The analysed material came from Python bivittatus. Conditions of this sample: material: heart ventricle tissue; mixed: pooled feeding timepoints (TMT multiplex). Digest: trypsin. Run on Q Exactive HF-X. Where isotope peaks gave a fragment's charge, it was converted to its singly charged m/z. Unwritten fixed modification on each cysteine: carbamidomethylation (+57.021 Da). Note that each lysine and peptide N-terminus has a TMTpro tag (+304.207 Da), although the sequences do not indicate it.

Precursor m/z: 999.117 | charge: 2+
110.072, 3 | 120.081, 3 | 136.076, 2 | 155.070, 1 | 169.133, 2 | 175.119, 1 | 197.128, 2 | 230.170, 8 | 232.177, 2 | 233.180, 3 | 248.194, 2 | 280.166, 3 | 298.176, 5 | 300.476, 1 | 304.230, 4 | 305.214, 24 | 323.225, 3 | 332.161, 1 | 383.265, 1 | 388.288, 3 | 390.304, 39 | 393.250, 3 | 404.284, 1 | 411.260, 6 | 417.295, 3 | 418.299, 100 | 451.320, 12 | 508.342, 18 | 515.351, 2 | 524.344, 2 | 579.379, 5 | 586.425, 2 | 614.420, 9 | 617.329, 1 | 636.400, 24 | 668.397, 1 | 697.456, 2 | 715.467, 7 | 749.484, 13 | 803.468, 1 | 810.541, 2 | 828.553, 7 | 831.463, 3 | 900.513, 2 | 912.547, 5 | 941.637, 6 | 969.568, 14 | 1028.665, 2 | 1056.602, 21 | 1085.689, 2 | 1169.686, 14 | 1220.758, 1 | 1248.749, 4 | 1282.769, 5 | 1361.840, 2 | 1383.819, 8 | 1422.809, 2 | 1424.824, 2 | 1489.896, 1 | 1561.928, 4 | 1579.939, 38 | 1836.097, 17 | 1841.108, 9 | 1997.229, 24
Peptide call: IPVTIISGYLGAGK
How sure: near certain
Mods: only the fixed ones; Chemical formula: C81[13C]14H159N17[15N]4O24; Calculated mass: 1996.2218 Da; Matched intensity: 84%; From protein: COBW domain-containing protein 1 isoform X1 (CBWD1, A0A9F2N3G0); Location: 39-52; Measured neutral mass: 1996.219 Da
Marked peaks:
110.072, 3 <n/a> | 120.081, 3 <n/a> | 136.076, 2 <imm Y> | 155.070, 1 <n/a> | 169.133, 2 <internal-PV-28> | 175.119, 1 <n/a> | 197.128, 2 <internal-PV> | 230.170, 8 <n/a> | 232.177, 2 <n/a> | 233.180, 3 <n/a> | 248.194, 2 <n/a> | 280.166, 3 <internal-PVT-18> | 298.176, 5 <internal-PVT> | 300.476, 1 <n/a> | 304.230, 4 <n/a> | 305.214, 24 <intact tag> | 323.225, 3 <n/a> | 332.161, 1 <n/a> | 383.265, 1 <n/a> | 388.288, 3 <n/a> | 390.304, 39 <a(1)> | 393.250, 3 <n/a> | 404.284, 1 <n/a> | 411.260, 6 <internal-PVTI> | 417.295, 3 <n/a> | 418.299, 100 <b(1)> | 451.320, 12 <y(1)> | 508.342, 18 <y(2)> | 515.351, 2 <b(2)> | 524.344, 2 <internal-PVTII> | 579.379, 5 <y(3)> | 586.425, 2 <a(3)> | 614.420, 9 <b(3)> | 617.329, 1 <n/a> | 636.400, 24 <y(4)> | 668.397, 1 <n/a> | 697.456, 2 <b(4)-18> | 715.467, 7 <b(4)> | 749.484, 13 <y(5)> | 803.468, 1 <n/a> | 810.541, 2 <b(5)-18> | 828.553, 7 <b(5)> | 831.463, 3 <n/a> | 900.513, 2 <n/a> | 912.547, 5 <y(6)> | 941.637, 6 <b(6)> | 969.568, 14 <y(7)> | 1028.665, 2 <b(7)> | 1056.602, 21 <y(8)> | 1085.689, 2 <b(8)> | 1169.686, 14 <y(9)> | 1220.758, 1 <a(9)> | 1248.749, 4 <b(9)> | 1282.769, 5 <y(10)> | 1361.840, 2 <b(10)> | 1383.819, 8 <y(11)> | 1422.809, 2 <n/a> | 1424.824, 2 <n/a> | 1489.896, 1 <b(12)> | 1561.928, 4 <y(13)-18> | 1579.939, 38 <y(13)> | 1836.097, 17 <n/a> | 1841.108, 9 <n/a> | 1997.229, 24 <parent>